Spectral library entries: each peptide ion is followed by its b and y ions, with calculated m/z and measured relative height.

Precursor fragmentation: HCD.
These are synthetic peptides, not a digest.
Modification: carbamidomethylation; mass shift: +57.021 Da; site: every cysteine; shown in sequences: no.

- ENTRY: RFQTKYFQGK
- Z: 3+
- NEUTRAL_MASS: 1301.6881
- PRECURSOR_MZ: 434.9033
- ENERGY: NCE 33
m/z | intensidad | asignación
--- | --- | ---
147.113 | 100 | y1
204.134 | 62 | y2
216.621 | 6 | b3(2+)
240.134 | 25 | y4(2+)
304.177 | 48 | b2
332.193 | 38 | y3
412.724 | 32 | b6(2+)
432.235 | 69 | b3
479.261 | 63 | y4
486.259 | 17 | b7(2+)
533.283 | 67 | b4
642.325 | 95 | y5
661.378 | 53 | b5
770.420 | 11 | y6
824.441 | 9 | b6
$$$$

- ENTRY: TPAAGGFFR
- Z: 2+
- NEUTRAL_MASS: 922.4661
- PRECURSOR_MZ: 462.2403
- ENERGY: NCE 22
m/z | intensidad | asignación
--- | --- | ---
175.119 | 2 | y1
199.108 | 22 | b2
270.145 | 19 | b3
327.672 | 1 | y6(2+)
341.182 | 17 | b4
363.190 | 5 | y7(2+)
398.203 | 3 | b5
411.716 | 100 | y8(2+)
469.256 | 1 | y3
526.277 | 8 | y4
583.299 | 49 | y5
654.336 | 36 | y6
725.373 | 47 | y7
822.426 | 3 | y8
$$$$

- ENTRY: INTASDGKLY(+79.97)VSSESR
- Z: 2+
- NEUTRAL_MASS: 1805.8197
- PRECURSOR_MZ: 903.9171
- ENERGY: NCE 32
m/z | intensidad | asignación
--- | --- | ---
175.119 | 12 | y1
228.134 | 40 | b2
262.151 | 46 | y2
329.182 | 37 | b3
391.194 | 5 | y3
400.219 | 7 | b4
478.226 | 16 | y4
487.251 | 3 | b5
565.258 | 55 | y5
574.771 | 7 | y9(2+)
602.278 | 11 | b6
603.282 | 37 | y10(2+)
660.795 | 11 | y11(2+)
664.326 | 51 | y6
704.311 | 49 | y12(2+)
739.830 | 42 | y13(2+)
787.394 | 11 | b8
790.354 | 88 | y14(2+)
847.375 | 61 | y15(2+)
900.479 | 20 | b9
907.356 | 72 | y7
1020.440 | 100 | y8
1143.508 | 12 | b10
1148.535 | 20 | y9
1205.556 | 86 | y10
1242.577 | 10 | b11
1320.583 | 28 | y11
1407.615 | 49 | y12
1478.652 | 15 | y13
1545.683 | 5 | b14
1579.700 | 10 | y14
$$$$

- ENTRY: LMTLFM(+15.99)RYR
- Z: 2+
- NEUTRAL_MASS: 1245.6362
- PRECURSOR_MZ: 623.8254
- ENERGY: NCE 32
m/z | intensidad | asignación
--- | --- | ---
175.119 | 100 | y1
245.132 | 90 | b2
338.182 | 26 | y2
346.180 | 79 | b3
451.239 | 14 | y6(2+)
459.264 | 17 | b4
501.763 | 37 | y7(2+)
567.283 | 20 | y8(2+)
909.469 | 12 | b7
1002.519 | 23 | y7
$$$$

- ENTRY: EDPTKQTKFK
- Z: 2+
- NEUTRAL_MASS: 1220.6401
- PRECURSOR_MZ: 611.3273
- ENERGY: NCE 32
m/z | intensidad | asignación
--- | --- | ---
147.113 | 13 | y1
245.077 | 7 | b2
294.181 | 18 | y2
390.242 | 4 | y6(2+)
422.276 | 3 | y3
440.766 | 4 | y7(2+)
489.293 | 100 | y8(2+)
523.324 | 5 | y4
538.275 | 4 | b9(2+)
546.806 | 9 | y9(2+)
651.382 | 10 | y5
779.477 | 14 | y6
880.525 | 14 | y7
977.578 | 15 | y8
1075.542 | 3 | b9
$$$$

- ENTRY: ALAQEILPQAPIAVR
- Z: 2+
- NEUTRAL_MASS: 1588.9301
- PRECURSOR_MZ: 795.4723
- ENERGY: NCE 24
m/z | intensidad | asignación
--- | --- | ---
175.119 | 2 | y1
185.128 | 4 | b2
256.166 | 2 | b3
345.224 | 2 | y3
384.224 | 4 | b4
426.259 | 2 | y8(2+)
513.267 | 13 | b5
555.361 | 8 | y5
626.351 | 23 | b6
626.398 | 2 | y6
667.893 | 3 | y12(2+)
703.412 | 1 | y13(2+)
739.435 | 18 | b7
754.457 | 2 | y7
851.510 | 100 | y8
964.594 | 29 | y9
1035.583 | 2 | b10
1077.678 | 12 | y10
1206.720 | 7 | y11
$$$$

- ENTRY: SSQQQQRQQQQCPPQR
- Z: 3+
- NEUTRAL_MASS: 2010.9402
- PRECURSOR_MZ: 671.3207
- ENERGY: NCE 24
m/z | intensidad | asignación
--- | --- | ---
175.071 | 16 | b2
175.119 | 9 | y1
249.145 | 16 | y4(2+)
303.130 | 8 | b3
329.160 | 6 | y5(2+)
393.190 | 7 | y6(2+)
400.230 | 6 | y3
422.207 | 6 | b7(2+)
431.188 | 24 | b4
457.219 | 5 | y7(2+)
486.236 | 12 | b8(2+)
497.283 | 100 | y4
521.248 | 10 | y8(2+)
550.266 | 32 | b9(2+)
559.247 | 15 | b5
614.295 | 40 | b10(2+)
657.314 | 51 | y5
663.328 | 61 | y10(2+)
678.324 | 36 | b11(2+)
687.306 | 14 | b6
727.357 | 66 | y11(2+)
758.339 | 47 | b12(2+)
785.372 | 43 | y6
791.387 | 87 | y12(2+)
843.407 | 8 | b7
855.416 | 95 | y13(2+)
913.431 | 34 | y7
919.445 | 27 | y14(2+)
971.465 | 12 | b8
1041.489 | 8 | y8
1099.524 | 9 | b9
1227.583 | 9 | b10
1515.672 | 4 | b12
$$$$

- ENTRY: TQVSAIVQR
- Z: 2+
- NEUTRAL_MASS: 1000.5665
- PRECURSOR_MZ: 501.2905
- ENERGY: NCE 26
m/z | intensidad | asignación
--- | --- | ---
175.119 | 2 | y1
230.114 | 85 | b2
303.178 | 3 | y2
329.182 | 15 | b3
402.246 | 8 | y3
416.214 | 2 | b4
450.767 | 1 | y8(2+)
487.251 | 1 | b5
515.330 | 11 | y4
586.367 | 13 | y5
673.399 | 73 | y6
772.468 | 100 | y7
$$$$

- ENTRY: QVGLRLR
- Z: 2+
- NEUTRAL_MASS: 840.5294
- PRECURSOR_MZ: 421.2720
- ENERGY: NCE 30
m/z | intensidad | asignación
--- | --- | ---
175.119 | 100 | y1
228.134 | 22 | b2
279.198 | 4 | y4(2+)
285.156 | 7 | b3
288.203 | 40 | y2
307.708 | 20 | y5(2+)
334.216 | 11 | b6(2+)
357.243 | 33 | y6(2+)
444.304 | 9 | y3
554.341 | 33 | b5
557.388 | 9 | y4
614.410 | 96 | y5
667.425 | 29 | b6
713.478 | 20 | y6
$$$$

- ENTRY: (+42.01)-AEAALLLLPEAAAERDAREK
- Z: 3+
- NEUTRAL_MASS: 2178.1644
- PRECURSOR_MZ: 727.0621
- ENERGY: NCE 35
m/z | intensidad | asignación
--- | --- | ---
243.098 | 39 | b2
314.135 | 95 | b3
385.172 | 100 | b4
387.714 | 1 | y6(2+)
498.256 | 41 | b5
503.294 | 49 | y4
558.791 | 9 | y10(2+)
611.340 | 14 | b6
618.321 | 9 | y5
623.313 | 1 | y11(2+)
671.839 | 46 | y12(2+)
724.424 | 1 | b7
728.381 | 43 | y13(2+)
774.422 | 2 | y6
784.923 | 54 | y14(2+)
841.465 | 45 | y15(2+)
898.007 | 25 | y16(2+)
933.526 | 12 | y17(2+)
969.044 | 5 | y18(2+)
1342.671 | 3 | y12
$$$$